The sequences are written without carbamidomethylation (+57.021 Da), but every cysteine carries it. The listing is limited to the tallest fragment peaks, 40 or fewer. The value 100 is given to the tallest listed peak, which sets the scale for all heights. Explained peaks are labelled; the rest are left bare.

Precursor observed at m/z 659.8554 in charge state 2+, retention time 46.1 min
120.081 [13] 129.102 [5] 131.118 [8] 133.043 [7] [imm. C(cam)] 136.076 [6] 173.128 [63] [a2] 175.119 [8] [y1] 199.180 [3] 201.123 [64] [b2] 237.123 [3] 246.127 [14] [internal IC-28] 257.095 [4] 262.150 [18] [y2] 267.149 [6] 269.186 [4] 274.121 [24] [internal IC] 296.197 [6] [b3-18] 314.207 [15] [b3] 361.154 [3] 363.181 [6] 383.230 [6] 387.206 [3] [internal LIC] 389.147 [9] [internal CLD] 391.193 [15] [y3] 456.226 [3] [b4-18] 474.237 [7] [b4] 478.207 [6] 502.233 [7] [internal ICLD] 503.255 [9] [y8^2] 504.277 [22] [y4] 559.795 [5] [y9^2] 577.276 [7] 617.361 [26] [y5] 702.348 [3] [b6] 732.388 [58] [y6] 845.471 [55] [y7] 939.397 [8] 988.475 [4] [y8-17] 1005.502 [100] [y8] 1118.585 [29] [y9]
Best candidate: SLICLDIIESR [99%]
Formula: C56H99N15O19S
Monoisotopic mass: 1317.6962 Da
Error: +0.0 ppm
Explained intensity: 86%
Backbone bonds with an ion: 9 of 10
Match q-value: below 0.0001
Protein match: Sorbitol dehydrogenase (NEZAVI_LOCUS14826, A0A9P0MX59)
Position in protein: 195-205

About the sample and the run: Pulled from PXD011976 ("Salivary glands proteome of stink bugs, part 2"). In terms of species, the sample is from Nezara viridula. The sample: material: salivary glands; sex and stage: mature female; extract: soluble protein extract, trypsin digest. Proteins were subjected to digestion with trypsin. Spectra from Q Exactive Plus.